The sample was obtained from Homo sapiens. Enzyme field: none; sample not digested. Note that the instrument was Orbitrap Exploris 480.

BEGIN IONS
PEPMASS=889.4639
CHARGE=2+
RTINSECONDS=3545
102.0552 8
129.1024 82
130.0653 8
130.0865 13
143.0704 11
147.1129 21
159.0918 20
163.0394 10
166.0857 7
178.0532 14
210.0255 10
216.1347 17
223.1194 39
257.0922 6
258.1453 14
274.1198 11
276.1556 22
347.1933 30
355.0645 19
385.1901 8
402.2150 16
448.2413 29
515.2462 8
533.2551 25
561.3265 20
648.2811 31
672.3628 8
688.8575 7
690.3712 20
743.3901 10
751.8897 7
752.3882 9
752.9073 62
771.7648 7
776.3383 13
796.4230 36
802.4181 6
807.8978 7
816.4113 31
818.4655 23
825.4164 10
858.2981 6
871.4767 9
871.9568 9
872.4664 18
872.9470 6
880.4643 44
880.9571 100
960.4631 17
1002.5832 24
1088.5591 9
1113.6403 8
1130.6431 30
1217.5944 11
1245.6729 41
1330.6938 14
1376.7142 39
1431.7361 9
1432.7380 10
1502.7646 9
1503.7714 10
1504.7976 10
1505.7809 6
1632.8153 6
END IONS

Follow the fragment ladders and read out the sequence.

Since the precursor at m/z 889.4639 has charge 2+, its neutral mass is 1776.913 Da.

y series (read from the C-terminus; start 19.018, water plus a proton):
y1 147.1129: +128.0951 = K
y2 276.1556: +129.0427 = E
y3 347.1933: +71.0377 = A
y4 448.2413: +101.0480 = T
y5 561.3265: +113.0852 = L/I
y6 690.3712: +129.0447 = E
y7 818.4655: +128.0943 = K
y9 1002.5832: +184.1177 = tentatively A + L/I, order unknown
y10 1130.6431: +128.0599 = Q
y11 1245.6729: +115.0298 = D
y12 1376.7142: +131.0413 = M
y13 1504.7976: +128.0834 = K
End of the y ladder to MH+: 273.12 = tentatively C(+57.02) + L/I, or S + W, order unknown

b ions in order from the N-terminus, measured from a proton (1.007):
b2 274.1198: +273.1125 = tentatively C(+57.02) + L/I, or S + W, order unknown
b3 402.2150: +128.0952 = K
b4 533.2551: +131.0401 = M
b5 648.2811: +115.0260 = D
b6 776.3383: +128.0572 = Q
b8 960.4631: +184.1248 = tentatively A + L/I, order unknown
b9 1088.5591: +128.0960 = K
b10 1217.5944: +129.0353 = E
b11 1330.6938: +113.0994 = L/I
b12 1431.7361: +101.0423 = T
b13 1502.7646: +71.0285 = A
The whole peptide (MH+ - H2O) lies 257.15 above the last b ion, matching tentatively E + K, or R + T, order unknown

Sequence with mass gaps: (273.1125 Da)KMDQ(184.1248 Da)KELTAEK. Mass does not tell L from I, so L stands for either.

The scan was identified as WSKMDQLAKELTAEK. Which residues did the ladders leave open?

- WS: calculated 273.111, observed 273.1125
- LA: calculated 184.121, observed 184.1248
Its calculated mass is 1776.908 Da, and the precursor gives 1776.913.

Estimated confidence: 99%
Interpreted peaks:
* 102.0552 = immonium E
* 129.1024 = y(1)-H2O
* 130.0865 = y(1)-NH3
* 147.1129 = y(1)
* 159.0918 = immonium W
* 216.1347 = int. SK
* 258.1453 = y(2)-H2O
* 274.1198 = b(2)
* 276.1556 = y(2)
* 347.1933 = y(3)
* 385.1901 = b(3)-NH3
* 402.2150 = b(3)
* 448.2413 = y(4)
* 515.2462 = b(4)-H2O
* 533.2551 = b(4)
* 561.3265 = y(5)
* 648.2811 = b(5)
* 672.3628 = y(6)-H2O
* 688.8575 = y(12)++
* 690.3712 = y(6)
* 751.8897 = b(13)++
* 752.3882 = b(13)++ iso1
* 752.9073 = y(13)++
* 776.3383 = b(6)
* 796.4230 = y(14)++
* 807.8978 = b(14)-NH3++
* 816.4113 = b(14)++
* 818.4655 = y(7)
* 872.4664 = y(8)-NH3
* 880.4643 = p-H2O++
* 880.9571 = p-NH3++
* 960.4631 = b(8)
* 1002.5832 = y(9)
* 1088.5591 = b(9)
* 1130.6431 = y(10)
* 1217.5944 = b(10)
* 1245.6729 = y(11)
* 1330.6938 = b(11)
* 1376.7142 = y(12)
* 1431.7361 = b(12)
* 1432.7380 = b(12) iso1
* 1502.7646 = b(13)
* 1503.7714 = b(13) iso1
* 1504.7976 = y(13)